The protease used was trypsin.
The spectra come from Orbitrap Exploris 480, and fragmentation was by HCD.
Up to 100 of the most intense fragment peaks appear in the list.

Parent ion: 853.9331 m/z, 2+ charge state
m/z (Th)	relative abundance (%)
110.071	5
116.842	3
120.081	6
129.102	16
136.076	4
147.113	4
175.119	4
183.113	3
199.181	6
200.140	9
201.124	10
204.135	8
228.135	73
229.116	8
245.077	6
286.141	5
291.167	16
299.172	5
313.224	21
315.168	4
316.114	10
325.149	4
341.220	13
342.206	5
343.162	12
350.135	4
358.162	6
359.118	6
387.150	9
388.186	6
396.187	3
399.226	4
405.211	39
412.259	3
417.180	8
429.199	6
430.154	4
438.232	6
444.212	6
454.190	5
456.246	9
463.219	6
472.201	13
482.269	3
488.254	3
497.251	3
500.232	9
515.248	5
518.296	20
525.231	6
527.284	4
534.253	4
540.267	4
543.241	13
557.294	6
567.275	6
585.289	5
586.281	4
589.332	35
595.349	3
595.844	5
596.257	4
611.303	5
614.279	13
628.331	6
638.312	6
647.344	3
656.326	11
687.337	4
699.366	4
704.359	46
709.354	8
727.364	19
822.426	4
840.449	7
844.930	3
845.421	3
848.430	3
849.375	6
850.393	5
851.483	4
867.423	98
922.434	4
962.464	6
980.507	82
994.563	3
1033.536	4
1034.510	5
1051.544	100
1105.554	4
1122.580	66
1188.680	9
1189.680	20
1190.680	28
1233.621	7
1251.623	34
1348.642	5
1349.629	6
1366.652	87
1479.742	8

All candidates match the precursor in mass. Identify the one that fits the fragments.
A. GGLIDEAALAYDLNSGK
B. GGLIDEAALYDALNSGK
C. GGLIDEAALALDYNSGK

B.

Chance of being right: 99%
Explained peaks:
ion	m/z
y_10	1051.544
y_8	867.423
y_13	1366.652
y_9	980.507
b_3	228.135
y_11	1122.580
y_7	704.359
y_4	405.211
y_6	589.332
y_12	1251.623
a_4	313.224
y_5	518.296
b_8	727.364
y_1-H2O	129.102
y_3	291.167
b_4	341.220
b_7	656.326
internal DEA	316.114
internal DEAA	387.150
b_5	456.246
a_3	200.140
y_14	1479.742
y_2	204.135
b_8-H2O	709.354
b_9	840.449
y_12-H2O	1233.621
y_4-NH3	388.186
b_5-H2O	438.232
internal IDE	358.162
a_7	628.331
b_7-H2O	638.312
b_6-H2O	567.275
internal ALYD	463.219
y_13-NH3	1349.629
internal DE	245.077
internal IDEA	429.199
a_6	557.294
internal ALN	299.172
internal LID	342.206
y_8-NH3	850.393
y_13-H2O	1348.642
b_6	585.289
y_10-NH3	1034.510
y_1	147.113
a_8	699.366
y_11-NH3	1105.554
y_10-H2O	1033.536
internal YDA	350.135
y_7-NH3	687.337
internal GLID	399.226
internal LNS	315.168
imm(Y)	136.076
precursor-NH3++	845.421
precursor-H2O++	844.930